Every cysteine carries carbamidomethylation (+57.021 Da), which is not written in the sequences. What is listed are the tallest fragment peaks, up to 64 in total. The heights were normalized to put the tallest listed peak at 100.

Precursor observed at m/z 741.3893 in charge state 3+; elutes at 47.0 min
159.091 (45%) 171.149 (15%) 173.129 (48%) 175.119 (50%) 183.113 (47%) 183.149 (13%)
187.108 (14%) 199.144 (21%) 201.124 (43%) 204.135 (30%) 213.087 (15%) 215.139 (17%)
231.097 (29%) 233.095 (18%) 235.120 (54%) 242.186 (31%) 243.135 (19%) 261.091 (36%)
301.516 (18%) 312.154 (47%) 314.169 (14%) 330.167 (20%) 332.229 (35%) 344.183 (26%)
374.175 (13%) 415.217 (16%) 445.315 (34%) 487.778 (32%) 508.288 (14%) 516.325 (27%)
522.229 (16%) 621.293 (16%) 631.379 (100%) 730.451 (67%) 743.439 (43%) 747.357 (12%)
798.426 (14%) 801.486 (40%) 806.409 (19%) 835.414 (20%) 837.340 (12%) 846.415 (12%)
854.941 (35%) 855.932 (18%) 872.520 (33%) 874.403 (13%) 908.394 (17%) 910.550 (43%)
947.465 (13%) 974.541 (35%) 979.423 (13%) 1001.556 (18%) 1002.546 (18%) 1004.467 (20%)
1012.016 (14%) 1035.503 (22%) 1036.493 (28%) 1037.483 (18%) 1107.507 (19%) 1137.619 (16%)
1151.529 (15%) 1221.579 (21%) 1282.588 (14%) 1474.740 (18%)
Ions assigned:
  159.091 imm. W
  173.129 a2
  183.113 b2-H2O
  187.108 y2-NH3
  201.124 b2
  204.135 y2
  213.087 int(TE-H2O)
  215.139 int(EL-CO)
  231.097 int(TE)
  235.120 int(PH)
  242.186 int(LK)
  243.135 int(EL)
  312.154 b3-H2O
  314.169 int(ELA)
  330.167 b3
  332.229 y3
  344.183 int(TEL)
  415.217 int(TELA)
  445.315 y4
  522.229 int(PHSEA)
  631.379 y6
  730.451 y7
  801.486 y8
  806.409 y15++
  846.415 y16-NH3++
  854.941 y16++
  872.520 y9
  1001.556 y10
  1035.503 b10
  1221.579 b11
  1474.740 y14
Suggested sequence: VTELAPHSEAWEAAVGELKGK
Certainty: secure
Other possibilities: nothing close
Formula: C99H156N26O32; Precursor error: +3.7 ppm; Explained intensity: 59%; Bonds covered: 14 of 20; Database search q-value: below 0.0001; Observed mass: 2221.146 Da

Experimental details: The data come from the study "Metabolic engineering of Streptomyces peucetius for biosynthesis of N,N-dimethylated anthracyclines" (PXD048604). The sample analysed here came from Streptomyces peucetius subsp. caesius. For digestion, trypsin was used. The instrument in this experiment was Q Exactive HF; ions were fragmented by HCD.